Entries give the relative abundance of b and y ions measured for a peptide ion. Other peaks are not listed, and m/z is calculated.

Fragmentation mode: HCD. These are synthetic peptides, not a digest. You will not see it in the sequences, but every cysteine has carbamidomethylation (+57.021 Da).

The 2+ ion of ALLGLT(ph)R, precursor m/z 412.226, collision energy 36
175.119 : 85% [y1]
185.128 : 100% [b2]
526.238 : 32% [y4]
639.323 : 23% [y5]

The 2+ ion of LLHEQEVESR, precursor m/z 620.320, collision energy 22
175.119 : 1% [y1]
227.175 : 3% [b2]
262.151 : 12% [y2]
364.234 : 12% [b3]
391.194 : 2% [y3]
490.262 : 3% [y4]
493.277 : 6% [b4]
507.236 : 100% [y8^2]
563.778 : 10% [y9^2]
619.305 : 4% [y5]
747.363 : 9% [y6]
750.378 : 3% [b6]
849.446 : 3% [b7]
876.406 : 14% [y7]
978.489 : 9% [b8]
1013.465 : 7% [y8]
1065.521 : 1% [b9]

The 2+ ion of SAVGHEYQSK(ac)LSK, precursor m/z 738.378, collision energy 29
147.113 : 17% [y1]
159.076 : 16% [b2]
234.145 : 47% [y2]
258.145 : 11% [b3]
315.166 : 2% [b4]
347.229 : 26% [y3]
452.225 : 24% [b5]
517.334 : 11% [y4]
565.267 : 8% [b10^2]
581.299 : 94% [y9^2]
604.366 : 23% [y5]
609.809 : 100% [y10^2]
621.809 : 3% [b11^2]
659.344 : 85% [y11^2]
665.325 : 5% [b12^2]
694.862 : 16% [y12^2]
732.425 : 17% [y6]
744.331 : 17% [b7]
872.390 : 24% [b8]
895.488 : 60% [y7]
959.422 : 11% [b9]
1024.531 : 66% [y8]
1129.527 : 28% [b10]
1161.590 : 21% [y9]
1218.611 : 46% [y10]
1242.611 : 27% [b11]
1317.680 : 4% [y11]
1329.643 : 8% [b12]

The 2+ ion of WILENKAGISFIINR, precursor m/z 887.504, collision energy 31
175.119 : 11% [y1]
289.162 : 9% [y2]
300.171 : 54% [b2]
402.246 : 13% [y3]
413.255 : 11% [b3]
515.330 : 9% [y4]
542.297 : 9% [b4]
559.838 : 7% [y10^2]
616.859 : 13% [y11^2]
656.340 : 4% [b5]
662.398 : 9% [y5]
681.380 : 9% [y12^2]
737.922 : 57% [y13^2]
749.430 : 41% [y6]
784.435 : 7% [b6]
794.464 : 13% [y14^2]
855.472 : 15% [b7]
862.515 : 11% [y7]
912.494 : 2% [b8]
919.536 : 80% [y8]
990.573 : 100% [y9]
1025.578 : 4% [b9]
1118.668 : 26% [y10]
1232.711 : 37% [y11]
1361.754 : 28% [y12]
1372.762 : 2% [b12]
1474.838 : 28% [y13]

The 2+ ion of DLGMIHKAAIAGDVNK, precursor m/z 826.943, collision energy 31
147.113 : 52% [y1]
261.156 : 77% [y2]
286.140 : 63% [b3]
360.224 : 49% [y3]
417.180 : 57% [b4]
475.251 : 12% [y4]
530.264 : 14% [b5]
532.273 : 39% [y5]
562.315 : 54% [y11^2]
603.310 : 52% [y6]
647.335 : 67% [b13^2]
667.323 : 76% [b6]
696.869 : 16% [b14^2]
712.888 : 17% [y14^2]
753.890 : 16% [b15^2]
769.430 : 93% [y15^2]
787.431 : 39% [y8]
795.418 : 76% [b7]
858.468 : 76% [y9]
866.455 : 18% [b8]
937.492 : 52% [b9]
986.563 : 75% [y10]
1050.576 : 52% [b10]
1121.614 : 19% [b11]
1123.622 : 100% [y11]
1293.662 : 33% [b13]
1392.730 : 18% [b14]

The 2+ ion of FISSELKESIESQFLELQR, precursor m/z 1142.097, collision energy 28
175.119 : 38% [y1]
261.160 : 8% [b2]
303.178 : 20% [y2]
348.192 : 8% [b3]
416.262 : 46% [y3]
545.304 : 34% [y4]
564.266 : 47% [b5]
658.388 : 22% [y5]
677.350 : 36% [b6]
803.925 : 29% [y13^2]
805.457 : 60% [y6]
860.467 : 38% [y14^2]
924.989 : 9% [y15^2]
933.515 : 25% [y7]
934.488 : 87% [b8]
968.505 : 25% [y16^2]
1012.021 : 93% [y17^2]
1020.547 : 83% [y8]
1021.520 : 41% [b9]
1149.590 : 88% [y9]
1262.674 : 39% [y10]
1263.647 : 35% [b11]
1349.706 : 99% [y11]
1350.679 : 43% [b12]
1478.749 : 100% [y12]
1606.844 : 36% [y13]
1625.806 : 5% [b14]
1719.928 : 6% [y14]

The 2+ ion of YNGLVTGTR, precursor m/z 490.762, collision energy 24
175.119 : 2% [y1]
276.167 : 2% [y2]
278.114 : 40% [b2]
333.188 : 15% [y3]
335.135 : 27% [b3]
409.230 : 2% [y8^2]
434.236 : 66% [y4]
448.219 : 9% [b4]
533.304 : 100% [y5]
547.287 : 2% [b5]
646.388 : 12% [y6]
703.410 : 96% [y7]
817.453 : 21% [y8]

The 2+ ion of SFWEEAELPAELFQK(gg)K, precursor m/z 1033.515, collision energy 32
235.108 : 4% [b2]
389.251 : 12% [y2]
421.187 : 10% [b3]
517.309 : 8% [y3]
550.230 : 9% [b4]
664.378 : 14% [y4]
679.272 : 6% [b5]
750.309 : 9% [b6]
777.462 : 10% [y5]
879.352 : 8% [b7]
906.504 : 6% [y6]
977.541 : 4% [y7]
1074.594 : 100% [y8]
1187.678 : 22% [y9]
1316.721 : 13% [y10]
1387.758 : 11% [y11]
1516.801 : 7% [y12]
1645.843 : 3% [y13]

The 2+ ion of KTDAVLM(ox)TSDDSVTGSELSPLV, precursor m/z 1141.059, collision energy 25
231.170 : 4% [y2]
328.223 : 100% [y3]
345.177 : 1% [b3]
415.255 : 32% [y4]
416.214 : 1% [b4]
515.282 : 10% [b5]
528.339 : 3% [y5]
628.366 : 7% [b6]
657.382 : 2% [y6]
740.845 : 1% [b14^2]
775.402 : 7% [b7]
801.435 : 4% [y8]
812.872 : 2% [b16^2]
876.450 : 4% [b8]
877.393 : 9% [b17^2]
902.483 : 8% [y9]
933.935 : 10% [b18^2]
977.452 : 22% [b19^2]
1001.551 : 1% [y10]
1025.978 : 7% [b20^2]
1078.509 : 2% [b10]
1082.520 : 12% [b21^2]
1193.535 : 3% [b11]
1280.568 : 2% [b12]
1379.636 : 6% [b13]
1480.684 : 2% [b14]

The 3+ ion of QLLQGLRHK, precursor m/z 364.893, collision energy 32
147.113 : 31% [y1]
242.150 : 21% [b2]
277.182 : 1% [y4^2]
284.172 : 15% [y2]
305.693 : 20% [y5^2]
355.234 : 2% [b3]
369.722 : 19% [y6^2]
405.253 : 20% [b7^2]
426.264 : 22% [y7^2]
440.273 : 17% [y3]
473.783 : 19% [b8^2]
482.806 : 1% [y8^2]
483.293 : 6% [b4]
553.357 : 10% [y4]
610.378 : 100% [y5]
738.437 : 32% [y6]
851.521 : 2% [y7]

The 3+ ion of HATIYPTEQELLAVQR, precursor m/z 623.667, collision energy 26
175.119 : 10% [y1]
209.103 : 7% [b2]
293.653 : 1% [b5^2]
293.687 : 3% [y5^2]
303.178 : 21% [y2]
310.151 : 1% [b3]
342.179 : 4% [b6^2]
350.229 : 3% [y6^2]
392.703 : 5% [b7^2]
402.246 : 42% [y3]
423.235 : 17% [b4]
457.224 : 7% [b8^2]
473.283 : 100% [y4]
478.780 : 5% [y8^2]
521.254 : 13% [b9^2]
585.775 : 60% [b10^2]
586.298 : 83% [b5]
586.367 : 86% [y5]
642.317 : 14% [b11^2]
642.351 : 5% [y11^2]
683.351 : 3% [b6]
698.859 : 6% [b12^2]
699.451 : 56% [y6]
723.883 : 2% [y12^2]
734.378 : 4% [b13^2]
784.399 : 17% [b7]
828.494 : 34% [y7]
913.441 : 22% [b8]
956.552 : 21% [y8]
1041.500 : 8% [b9]
1085.595 : 6% [y9]
1170.543 : 25% [b10]
1186.643 : 2% [y10]
1283.627 : 9% [b11]

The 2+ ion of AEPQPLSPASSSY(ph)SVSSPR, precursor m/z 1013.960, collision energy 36
175.119 : 4% [y1]
201.087 : 7% [b2]
272.172 : 16% [y2]
298.140 : 4% [b3]
359.204 : 8% [y3]
426.198 : 4% [b4]
446.236 : 12% [y4]
545.304 : 4% [y5]
632.336 : 9% [y6]
652.780 : 21% [y12^2]
696.296 : 13% [y13^2]
801.364 : 20% [y15^2]
875.366 : 5% [y7]
913.920 : 2% [y17^2]
962.398 : 13% [y8]
1049.430 : 19% [y9]
1136.462 : 32% [y10]
1207.499 : 21% [y11]
1304.552 : 100% [y12]
1391.584 : 27% [y13]
1504.668 : 7% [y14]
1601.721 : 33% [y15]

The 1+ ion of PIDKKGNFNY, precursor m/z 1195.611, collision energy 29
211.144 : 16% [b2]
296.124 : 2% [y2]
326.171 : 41% [b3]
454.266 : 74% [b4]
582.361 : 100% [b5]
614.257 : 1% [y5]
639.382 : 37% [b6]
742.352 : 92% [y6]
753.425 : 56% [b7]
870.447 : 75% [y7]
900.494 : 72% [b8]
985.474 : 36% [y8]
1014.537 : 56% [b9]
1098.558 : 7% [y9]